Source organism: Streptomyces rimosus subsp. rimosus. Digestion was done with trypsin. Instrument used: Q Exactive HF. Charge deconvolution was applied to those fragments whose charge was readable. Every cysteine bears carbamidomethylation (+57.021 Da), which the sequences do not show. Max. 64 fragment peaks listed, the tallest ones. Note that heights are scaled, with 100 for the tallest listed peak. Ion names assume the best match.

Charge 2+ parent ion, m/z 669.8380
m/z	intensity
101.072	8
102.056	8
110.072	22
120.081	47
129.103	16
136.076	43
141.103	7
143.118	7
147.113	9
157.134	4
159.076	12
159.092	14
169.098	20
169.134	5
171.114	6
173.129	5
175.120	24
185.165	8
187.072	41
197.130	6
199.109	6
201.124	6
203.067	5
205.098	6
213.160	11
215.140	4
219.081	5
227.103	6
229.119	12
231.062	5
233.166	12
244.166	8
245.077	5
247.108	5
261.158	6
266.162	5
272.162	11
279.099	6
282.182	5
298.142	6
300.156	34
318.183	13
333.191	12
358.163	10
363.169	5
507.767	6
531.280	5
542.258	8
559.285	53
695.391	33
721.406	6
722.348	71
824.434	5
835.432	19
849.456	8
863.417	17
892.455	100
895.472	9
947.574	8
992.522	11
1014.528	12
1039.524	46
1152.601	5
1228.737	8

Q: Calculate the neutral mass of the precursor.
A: That works out to 1337.661 Da: (m/z − 1.00728) × 2.

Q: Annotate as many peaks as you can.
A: 175.120 -> y1 +R; 333.191 -> y3 +GT; 559.285 -> y5 +PE; 722.348 -> y6 +Y; 835.432 -> y7 +I; 892.455 -> y8 +G; 1039.524 -> y9 +F; 1152.601 -> y10 +L; 187.072 -> b2 +GE; 300.156 -> b3 +L; 542.258 -> y5-NH3; 159.076 -> a2; 272.162 -> a3; 143.118 -> int GI-CO; 171.114 -> int GI; 199.109 -> int PE-CO; 205.098 -> int FG; 227.103 -> int PE; 233.166 -> int LF-CO; 261.158 -> int LF; 318.183 -> int LFG; 102.056 -> imm. E; 120.081 -> imm. F; 136.076 -> imm. Y

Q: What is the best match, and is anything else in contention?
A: GELFGIYPEGTR (0.99)